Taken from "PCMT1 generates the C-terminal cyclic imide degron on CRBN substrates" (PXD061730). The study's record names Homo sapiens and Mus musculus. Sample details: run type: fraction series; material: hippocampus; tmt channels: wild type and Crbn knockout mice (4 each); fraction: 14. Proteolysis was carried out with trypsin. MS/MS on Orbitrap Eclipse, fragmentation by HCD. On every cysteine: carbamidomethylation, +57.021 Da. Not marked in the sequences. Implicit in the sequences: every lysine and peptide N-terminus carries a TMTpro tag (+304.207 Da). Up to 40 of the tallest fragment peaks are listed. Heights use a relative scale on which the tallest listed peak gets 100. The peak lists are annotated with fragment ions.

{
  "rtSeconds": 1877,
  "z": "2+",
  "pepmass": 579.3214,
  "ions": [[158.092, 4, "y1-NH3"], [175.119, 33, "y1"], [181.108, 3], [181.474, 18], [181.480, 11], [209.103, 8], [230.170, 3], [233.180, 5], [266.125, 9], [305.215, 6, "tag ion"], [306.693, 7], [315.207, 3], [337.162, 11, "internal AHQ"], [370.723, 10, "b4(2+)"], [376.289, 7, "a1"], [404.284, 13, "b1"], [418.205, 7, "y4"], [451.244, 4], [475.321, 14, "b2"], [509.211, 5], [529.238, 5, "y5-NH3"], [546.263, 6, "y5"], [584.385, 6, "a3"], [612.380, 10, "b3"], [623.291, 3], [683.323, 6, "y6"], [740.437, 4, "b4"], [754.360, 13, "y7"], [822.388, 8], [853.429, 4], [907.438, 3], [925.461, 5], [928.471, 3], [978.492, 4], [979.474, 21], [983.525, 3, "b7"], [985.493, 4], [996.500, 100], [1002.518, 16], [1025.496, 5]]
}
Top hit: VAHQAGDR
Confidence in the match: 0.99
Molecular formula: C42[13C]7H81N15[15N]2O15 | Error: +0.8 ppm | Bonds covered: 5 of 7 | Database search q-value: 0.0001 | Organism: Mus musculus | Measured neutral mass: 1156.628 Da